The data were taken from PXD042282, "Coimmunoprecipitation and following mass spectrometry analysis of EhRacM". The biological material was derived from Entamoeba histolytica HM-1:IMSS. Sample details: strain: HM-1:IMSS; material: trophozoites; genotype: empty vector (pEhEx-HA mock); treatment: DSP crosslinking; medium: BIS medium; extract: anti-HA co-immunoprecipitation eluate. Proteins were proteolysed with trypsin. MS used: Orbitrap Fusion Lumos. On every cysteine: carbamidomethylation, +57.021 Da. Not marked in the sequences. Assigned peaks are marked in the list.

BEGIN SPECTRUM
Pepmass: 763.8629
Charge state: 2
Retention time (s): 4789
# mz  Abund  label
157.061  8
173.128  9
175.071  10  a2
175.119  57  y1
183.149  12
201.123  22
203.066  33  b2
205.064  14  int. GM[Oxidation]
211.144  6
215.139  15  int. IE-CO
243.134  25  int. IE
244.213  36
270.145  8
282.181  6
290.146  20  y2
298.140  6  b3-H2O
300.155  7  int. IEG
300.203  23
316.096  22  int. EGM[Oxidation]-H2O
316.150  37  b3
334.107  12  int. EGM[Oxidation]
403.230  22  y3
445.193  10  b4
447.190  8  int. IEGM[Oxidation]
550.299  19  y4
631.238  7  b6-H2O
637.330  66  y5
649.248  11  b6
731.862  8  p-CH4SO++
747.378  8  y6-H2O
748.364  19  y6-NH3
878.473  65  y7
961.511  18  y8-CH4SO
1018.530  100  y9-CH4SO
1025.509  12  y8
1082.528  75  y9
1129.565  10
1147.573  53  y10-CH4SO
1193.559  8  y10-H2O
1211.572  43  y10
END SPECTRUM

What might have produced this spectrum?
- SDIEGM[Oxidation]IQSFLDR - 99%

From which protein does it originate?
Dipeptidyl peptidase 3 (EHI_110750, C4LUC2), residues 630 to 642.